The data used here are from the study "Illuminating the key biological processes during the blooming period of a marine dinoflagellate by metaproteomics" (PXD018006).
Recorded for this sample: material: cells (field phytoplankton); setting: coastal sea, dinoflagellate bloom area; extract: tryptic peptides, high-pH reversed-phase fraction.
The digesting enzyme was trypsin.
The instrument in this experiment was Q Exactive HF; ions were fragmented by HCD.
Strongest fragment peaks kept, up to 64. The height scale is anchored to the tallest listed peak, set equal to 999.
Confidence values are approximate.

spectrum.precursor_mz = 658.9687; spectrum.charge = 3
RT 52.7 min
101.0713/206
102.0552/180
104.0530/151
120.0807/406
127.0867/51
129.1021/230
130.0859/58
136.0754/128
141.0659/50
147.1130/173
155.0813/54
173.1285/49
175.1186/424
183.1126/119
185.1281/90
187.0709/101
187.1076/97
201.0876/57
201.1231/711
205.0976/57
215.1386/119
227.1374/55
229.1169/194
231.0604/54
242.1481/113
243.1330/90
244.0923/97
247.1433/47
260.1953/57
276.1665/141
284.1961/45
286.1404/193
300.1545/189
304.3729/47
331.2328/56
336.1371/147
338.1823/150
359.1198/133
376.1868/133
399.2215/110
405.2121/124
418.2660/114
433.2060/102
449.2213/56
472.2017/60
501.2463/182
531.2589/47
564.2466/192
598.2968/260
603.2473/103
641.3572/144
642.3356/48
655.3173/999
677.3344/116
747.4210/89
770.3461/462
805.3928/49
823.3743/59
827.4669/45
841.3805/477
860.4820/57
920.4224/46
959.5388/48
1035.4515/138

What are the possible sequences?
N(deam)IGFMLQDDVADGPYYR [98%]

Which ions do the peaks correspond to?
{"655.32": "y5", "201.12": "a2", "841.38": "y7", "770.35": "y6", "175.12": "y1", "120.08": "imm F", "598.30": "y4", "101.07": "imm Q", "229.12": "b2", "286.14": "b3", "564.25": "b5", "501.25": "y3", "104.05": "imm M", "338.18": "y2", "336.14": "GFM internal", "1035.45": "b9", "359.12": "QDD internal", "136.08": "imm Y", "405.21": "a4", "677.33": "b6", "242.15": "LQ internal", "433.21": "b4", "187.07": "AD internal", "244.09": "QD internal", "472.20": "LQDD internal", "823.37": "y7-H2O", "205.10": "GF internal", "449.22": "IGFM internal", "231.06": "DD internal", "155.08": "GP internal", "127.09": "GP-CO internal", "805.39": "b7", "920.42": "b8"}

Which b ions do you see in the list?
b2, b3, b4, b5, b6, b7, b8 and b9.

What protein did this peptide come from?
ribulose-bisphosphate carboxylase (rbcL, U3NHZ5), residues 382 to 398; it is shared, with other genes numbering 28.